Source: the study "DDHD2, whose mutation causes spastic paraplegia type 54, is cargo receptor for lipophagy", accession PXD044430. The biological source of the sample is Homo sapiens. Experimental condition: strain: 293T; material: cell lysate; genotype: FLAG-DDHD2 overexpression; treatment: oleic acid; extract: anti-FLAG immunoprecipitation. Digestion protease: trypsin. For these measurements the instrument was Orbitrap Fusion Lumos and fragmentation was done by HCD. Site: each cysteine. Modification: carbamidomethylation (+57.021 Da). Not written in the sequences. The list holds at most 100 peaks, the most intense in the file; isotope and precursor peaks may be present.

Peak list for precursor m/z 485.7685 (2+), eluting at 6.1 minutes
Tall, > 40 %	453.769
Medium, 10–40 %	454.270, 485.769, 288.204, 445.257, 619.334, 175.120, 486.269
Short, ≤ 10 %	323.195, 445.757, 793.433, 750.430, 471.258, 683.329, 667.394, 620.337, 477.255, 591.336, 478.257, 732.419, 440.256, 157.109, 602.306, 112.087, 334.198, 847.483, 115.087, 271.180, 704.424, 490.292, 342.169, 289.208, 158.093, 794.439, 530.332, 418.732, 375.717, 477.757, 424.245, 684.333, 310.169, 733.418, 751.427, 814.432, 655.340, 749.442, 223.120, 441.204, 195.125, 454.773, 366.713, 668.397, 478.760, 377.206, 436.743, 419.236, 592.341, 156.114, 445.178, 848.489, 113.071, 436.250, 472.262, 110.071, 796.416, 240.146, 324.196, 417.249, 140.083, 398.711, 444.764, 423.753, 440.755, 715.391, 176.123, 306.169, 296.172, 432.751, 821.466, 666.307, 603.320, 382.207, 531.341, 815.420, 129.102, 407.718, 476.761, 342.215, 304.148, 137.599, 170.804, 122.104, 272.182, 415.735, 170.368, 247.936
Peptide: RM[Oxidation]HLELR
ID confidence: 99%
Next best: n/a
Elemental formula: C40H71N15O11S
Monoisotopic mass: 969.5178 Da
Bonds covered: 6 of 6
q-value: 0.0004
Residues the ladder does not order: none
What each peak is: 110.071 [Imm-H], 112.087 [Imm-R-NH3], 157.109 [y1-H2O], 158.093 [y1-NH3], 175.120 [y1], 176.123 [y1 isotope], 240.146 [b2-CH4SO], 271.180 [y2-NH3], 272.182 [y2-NH3 isotope], 288.204 [y2], 289.208 [y2 isotope], 304.148 [b2], 334.198 [y5 2+], 342.169 [b5 2+], 375.717 [y6-CH4SO 2+], 377.206 [b3-CH4SO], 398.711 [b6 2+], 407.718 [y6 2+], 417.249 [y3], 441.204 [b3], 453.769 [p-CH4SO 2+], 454.270 [p-CH4SO 2+ isotope], 454.773 [p-CH4SO 2+ 2nd isotope], 476.761 [p-H2O 2+], 477.255 [p-NH3 2+], 477.757 [p-NH3 2+ isotope], 485.769 [p 2+], 486.269 [p 2+ isotope], 490.292 [b4-CH4SO], 530.332 [y4], 619.334 [b5-CH4SO], 620.337 [b5-CH4SO isotope], 655.340 [a5], 666.307 [b5-NH3], 667.394 [y5], 668.397 [y5 isotope], 683.329 [b5], 684.333 [b5 isotope], 732.419 [b6-CH4SO], 733.418 [b6-CH4SO isotope], 750.430 [y6-CH4SO], 751.427 [y6-CH4SO isotope], 796.416 [b6], 814.432 [y6]